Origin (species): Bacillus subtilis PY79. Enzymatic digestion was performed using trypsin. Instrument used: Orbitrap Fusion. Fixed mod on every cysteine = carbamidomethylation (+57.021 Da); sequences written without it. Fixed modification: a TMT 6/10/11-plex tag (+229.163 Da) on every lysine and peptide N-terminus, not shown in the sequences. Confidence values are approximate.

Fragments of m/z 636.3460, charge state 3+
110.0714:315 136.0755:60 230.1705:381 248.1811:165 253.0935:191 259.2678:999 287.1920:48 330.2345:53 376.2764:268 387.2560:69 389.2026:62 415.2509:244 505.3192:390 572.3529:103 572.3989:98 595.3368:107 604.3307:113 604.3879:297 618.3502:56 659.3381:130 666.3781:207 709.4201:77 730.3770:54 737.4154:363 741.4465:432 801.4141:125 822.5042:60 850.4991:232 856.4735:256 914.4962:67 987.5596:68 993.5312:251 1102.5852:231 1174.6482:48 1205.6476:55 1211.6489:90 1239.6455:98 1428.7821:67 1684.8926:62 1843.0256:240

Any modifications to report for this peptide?
Yes, modified as follows: oxidation on M4.

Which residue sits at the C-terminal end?
Lysine, i.e. K.

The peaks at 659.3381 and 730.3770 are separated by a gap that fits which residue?
The separation is 71.0389, consistent with alanine (A) at residue mass 71.0371.

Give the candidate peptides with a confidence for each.
  GQPM[+15.9949]AAIHDHVEK: almost certain, 99%

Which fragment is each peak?
H immonium (110.0714), whole tag (230.1705), internal HD (253.0935), b1 (287.1920), y1 (376.2764), a2 (387.2560), b2 (415.2509), y2 (505.3192), b4-CH4SO (595.3368), y3 (604.3879), b4 (659.3381), b5-CH4SO (666.3781), b5 (730.3770), b6-CH4SO (737.4154), y4 (741.4465), b6 (801.4141), b7-CH4SO (850.4991), y5 (856.4735), b7 (914.4962), b8-CH4SO (987.5596), y6 (993.5312), b9-CH4SO (1102.5852), b10-CH4SO (1239.6455), y11-CH4SO (1428.7821)

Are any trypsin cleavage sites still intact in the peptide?
No missed cleavages.